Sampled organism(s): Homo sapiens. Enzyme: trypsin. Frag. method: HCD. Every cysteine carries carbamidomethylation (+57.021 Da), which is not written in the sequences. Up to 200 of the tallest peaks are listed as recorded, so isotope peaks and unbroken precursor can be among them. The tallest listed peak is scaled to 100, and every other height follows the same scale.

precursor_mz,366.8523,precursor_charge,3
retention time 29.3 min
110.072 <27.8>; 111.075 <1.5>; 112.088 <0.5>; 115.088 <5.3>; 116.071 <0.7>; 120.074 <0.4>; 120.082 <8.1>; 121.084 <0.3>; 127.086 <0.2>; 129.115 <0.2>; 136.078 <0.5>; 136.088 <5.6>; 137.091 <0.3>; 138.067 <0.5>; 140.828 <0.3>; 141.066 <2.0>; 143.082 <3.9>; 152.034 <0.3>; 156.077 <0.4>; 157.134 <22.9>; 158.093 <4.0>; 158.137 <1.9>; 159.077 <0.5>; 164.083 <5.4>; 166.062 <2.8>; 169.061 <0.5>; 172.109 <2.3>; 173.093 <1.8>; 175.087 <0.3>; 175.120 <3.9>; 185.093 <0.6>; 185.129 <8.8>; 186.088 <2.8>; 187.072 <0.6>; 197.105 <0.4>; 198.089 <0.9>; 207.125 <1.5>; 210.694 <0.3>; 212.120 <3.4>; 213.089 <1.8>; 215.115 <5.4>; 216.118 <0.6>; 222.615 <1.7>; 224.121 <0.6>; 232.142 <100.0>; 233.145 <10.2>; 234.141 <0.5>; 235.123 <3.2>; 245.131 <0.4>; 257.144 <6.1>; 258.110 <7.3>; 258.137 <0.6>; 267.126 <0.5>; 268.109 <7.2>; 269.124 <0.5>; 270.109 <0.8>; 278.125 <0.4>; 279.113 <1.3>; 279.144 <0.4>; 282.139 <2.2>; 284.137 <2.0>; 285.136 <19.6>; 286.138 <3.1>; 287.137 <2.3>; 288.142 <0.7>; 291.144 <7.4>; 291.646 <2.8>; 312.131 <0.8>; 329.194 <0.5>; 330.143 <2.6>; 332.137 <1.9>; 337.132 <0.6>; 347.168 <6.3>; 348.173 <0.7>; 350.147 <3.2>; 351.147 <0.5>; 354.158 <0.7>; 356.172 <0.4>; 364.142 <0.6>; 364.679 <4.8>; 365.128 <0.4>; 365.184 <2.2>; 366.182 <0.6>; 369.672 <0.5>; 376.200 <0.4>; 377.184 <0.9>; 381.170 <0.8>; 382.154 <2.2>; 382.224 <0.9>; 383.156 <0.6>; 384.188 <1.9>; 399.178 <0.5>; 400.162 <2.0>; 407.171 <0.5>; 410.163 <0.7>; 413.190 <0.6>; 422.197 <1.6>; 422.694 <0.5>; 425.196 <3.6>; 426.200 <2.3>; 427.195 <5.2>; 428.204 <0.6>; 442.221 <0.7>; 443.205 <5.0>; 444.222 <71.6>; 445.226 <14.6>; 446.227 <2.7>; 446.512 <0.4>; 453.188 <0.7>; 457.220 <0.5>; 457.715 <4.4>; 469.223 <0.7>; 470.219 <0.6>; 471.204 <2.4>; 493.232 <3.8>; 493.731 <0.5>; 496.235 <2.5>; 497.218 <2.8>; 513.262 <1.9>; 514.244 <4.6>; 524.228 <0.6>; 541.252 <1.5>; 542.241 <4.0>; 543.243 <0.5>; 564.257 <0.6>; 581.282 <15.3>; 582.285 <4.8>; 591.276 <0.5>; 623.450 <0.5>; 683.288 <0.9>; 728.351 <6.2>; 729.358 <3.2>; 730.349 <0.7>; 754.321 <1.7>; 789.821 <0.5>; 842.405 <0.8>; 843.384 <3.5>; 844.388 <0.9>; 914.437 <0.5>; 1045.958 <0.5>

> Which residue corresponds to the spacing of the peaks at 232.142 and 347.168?
That is a gap of 115.026, so it matches aspartate (D) (residue mass 115.027).

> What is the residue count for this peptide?
10 residues.

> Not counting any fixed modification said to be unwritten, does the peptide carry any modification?
Yes, the peptide is modified: deamidation on N4.

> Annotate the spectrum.
110.072 → immonium H
111.075 → immonium H iso1
112.088 → immonium R-NH3
115.088 → int. AA-CO
120.082 → immonium F
121.084 → immonium F iso1
129.115 → immonium R
143.082 → int. AA
157.134 → a2
158.093 → y1-NH3
158.137 → a2 iso1
159.077 → int. AN[Deamidated]-CO
175.120 → y1
185.093 → int. PD-CO
185.129 → b2
187.072 → int. AN[Deamidated]
213.089 → int. PD
215.115 → y2-NH3
216.118 → y2-NH3 iso1
222.615 → y4++
232.142 → y2
233.145 → y2 iso1
258.110 → int. AAN[Deamidated]
270.109 → int. PDG
282.139 → y5-H2O++
285.136 → int. FH
286.138 → int. FH iso1
291.144 → y5++
291.646 → y5++ iso1
330.143 → y3-NH3
347.168 → y3
348.173 → y3 iso1
350.147 → int. HPD
364.679 → y6++
365.184 → y6++ iso1
400.162 → int. N[Deamidated]FH
407.171 → int. HPDG
413.190 → y7-H2O++
422.197 → y7++
425.196 → b8-H2O++
427.195 → y4-NH3
444.222 → y4
445.226 → y4 iso1
446.227 → y4 iso2
457.715 → y8++
471.204 → int. AN[Deamidated]FH
493.232 → y9++
493.731 → y9++ iso1
497.218 → int. N[Deamidated]FHP
564.257 → y5-NH3
581.282 → y5
582.285 → y5 iso1
728.351 → y6
729.358 → y6 iso1
843.384 → y7
844.388 → y7 iso1

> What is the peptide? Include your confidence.
LAAN[Deamidated]FHPDGR (99%)

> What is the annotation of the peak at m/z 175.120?
m/z 175.120 is labelled y1, which refers to the last residue (R), charge 1+.

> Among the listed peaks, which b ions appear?
b2.

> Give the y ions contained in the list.
y1, y2, y3, y4, y5, y6, y7, y8 and y9.

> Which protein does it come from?
TBC1 domain family member 25 (TBC1D25, Q3MII6), residues 362 to 371.